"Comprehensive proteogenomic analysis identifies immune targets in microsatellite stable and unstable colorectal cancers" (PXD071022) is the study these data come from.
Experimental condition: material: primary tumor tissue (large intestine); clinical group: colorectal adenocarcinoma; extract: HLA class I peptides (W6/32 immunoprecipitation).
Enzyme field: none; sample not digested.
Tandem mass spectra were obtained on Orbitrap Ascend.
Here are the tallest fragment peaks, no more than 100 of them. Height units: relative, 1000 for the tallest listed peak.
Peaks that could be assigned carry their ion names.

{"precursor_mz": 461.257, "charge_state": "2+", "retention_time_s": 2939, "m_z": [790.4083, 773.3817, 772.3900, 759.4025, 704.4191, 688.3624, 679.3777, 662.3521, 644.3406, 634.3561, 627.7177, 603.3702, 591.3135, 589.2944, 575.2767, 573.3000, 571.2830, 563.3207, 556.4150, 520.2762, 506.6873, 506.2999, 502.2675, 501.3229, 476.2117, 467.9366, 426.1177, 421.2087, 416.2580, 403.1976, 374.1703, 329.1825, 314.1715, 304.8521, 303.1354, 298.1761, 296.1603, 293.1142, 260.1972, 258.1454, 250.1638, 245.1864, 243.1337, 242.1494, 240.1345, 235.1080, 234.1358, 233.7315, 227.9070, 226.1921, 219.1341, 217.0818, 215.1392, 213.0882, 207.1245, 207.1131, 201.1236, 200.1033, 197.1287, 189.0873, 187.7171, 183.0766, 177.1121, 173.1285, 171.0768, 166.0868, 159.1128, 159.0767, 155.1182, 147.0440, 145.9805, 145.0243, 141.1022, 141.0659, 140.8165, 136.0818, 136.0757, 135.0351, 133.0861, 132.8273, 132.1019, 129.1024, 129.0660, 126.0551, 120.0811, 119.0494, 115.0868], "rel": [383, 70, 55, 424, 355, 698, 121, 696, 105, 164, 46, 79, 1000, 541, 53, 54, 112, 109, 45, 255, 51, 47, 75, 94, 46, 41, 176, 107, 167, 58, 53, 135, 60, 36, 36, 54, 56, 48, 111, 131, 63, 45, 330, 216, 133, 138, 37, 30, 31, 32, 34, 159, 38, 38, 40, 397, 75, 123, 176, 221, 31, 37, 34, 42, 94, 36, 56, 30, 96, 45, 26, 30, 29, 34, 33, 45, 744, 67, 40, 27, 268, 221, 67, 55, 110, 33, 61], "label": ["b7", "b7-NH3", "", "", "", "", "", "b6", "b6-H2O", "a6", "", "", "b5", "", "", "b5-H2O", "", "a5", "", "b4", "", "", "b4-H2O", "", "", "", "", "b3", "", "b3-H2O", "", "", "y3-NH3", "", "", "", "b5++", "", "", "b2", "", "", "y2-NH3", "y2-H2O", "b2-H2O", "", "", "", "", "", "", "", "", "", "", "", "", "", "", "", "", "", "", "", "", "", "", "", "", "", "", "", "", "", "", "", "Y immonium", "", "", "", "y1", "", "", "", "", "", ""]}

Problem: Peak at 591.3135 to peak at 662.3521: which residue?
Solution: Gap of 71.0386 observed, consistent with residue mass 71.0371 for alanine (A).

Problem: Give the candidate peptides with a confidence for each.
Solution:
1. KEYVAAQL - 99%

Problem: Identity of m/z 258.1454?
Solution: That peak, m/z 258.1454, is b2: the first 2 residues (KE), charge 1+.